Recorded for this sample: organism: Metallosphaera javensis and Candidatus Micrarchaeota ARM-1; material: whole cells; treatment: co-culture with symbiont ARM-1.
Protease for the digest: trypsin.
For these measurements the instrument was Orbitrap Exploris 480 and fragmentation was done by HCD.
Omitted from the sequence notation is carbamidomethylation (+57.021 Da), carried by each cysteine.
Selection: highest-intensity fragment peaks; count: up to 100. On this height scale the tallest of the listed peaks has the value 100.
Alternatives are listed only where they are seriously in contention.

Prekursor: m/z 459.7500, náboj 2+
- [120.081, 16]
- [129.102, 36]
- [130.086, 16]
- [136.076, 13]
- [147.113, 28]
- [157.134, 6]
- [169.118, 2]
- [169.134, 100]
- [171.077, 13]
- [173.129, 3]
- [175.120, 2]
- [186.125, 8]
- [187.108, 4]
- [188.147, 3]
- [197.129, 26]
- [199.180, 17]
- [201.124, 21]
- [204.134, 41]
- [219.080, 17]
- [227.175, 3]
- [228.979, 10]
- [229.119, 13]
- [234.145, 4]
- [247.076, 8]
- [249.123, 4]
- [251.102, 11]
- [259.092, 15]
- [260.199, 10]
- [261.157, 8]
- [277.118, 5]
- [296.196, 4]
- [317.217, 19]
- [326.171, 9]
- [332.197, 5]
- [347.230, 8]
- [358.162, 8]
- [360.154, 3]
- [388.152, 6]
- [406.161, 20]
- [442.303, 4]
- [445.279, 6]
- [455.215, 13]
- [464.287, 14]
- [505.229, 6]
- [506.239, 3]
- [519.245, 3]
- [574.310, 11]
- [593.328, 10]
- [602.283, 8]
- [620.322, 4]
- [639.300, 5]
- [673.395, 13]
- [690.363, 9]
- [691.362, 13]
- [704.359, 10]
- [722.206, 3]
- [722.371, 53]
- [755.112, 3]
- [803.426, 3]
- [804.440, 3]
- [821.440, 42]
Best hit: PVEEFLGK - 0.99
Modifications: none
Chemical formula: C43H67N9O13
Calculated monoisotopic mass: 917.4858 Da
Error: -0.4 ppm
Explained intensity: 71%
Bonds covered: 7 of 7
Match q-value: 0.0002
Precursor neutral mass: 917.485 Da
Peak annotations: 169.134: a2; 722.371: y6; 821.440: y7; 204.134: y2; 129.102: y1-H2O; 147.113: y1; 197.129: b2; 201.124: int VE-CO; 406.161: int EEF; 317.217: y3; 130.086: y1-NH3; 120.081: imm F; 259.092: int EE; 464.287: y4; 229.119: int VE; 455.215: b4; 593.328: y5; 704.359: y6-H2O; 326.171: b3; 358.162: int VEE; 186.125: y2-H2O; 602.283: b5; 505.229: int VEEF; 388.152: int EEF-H2O; 277.118: int EF; 249.123: int EF-CO; 187.108: y2-NH3; 519.245: int EEFL; 803.426: y7-H2O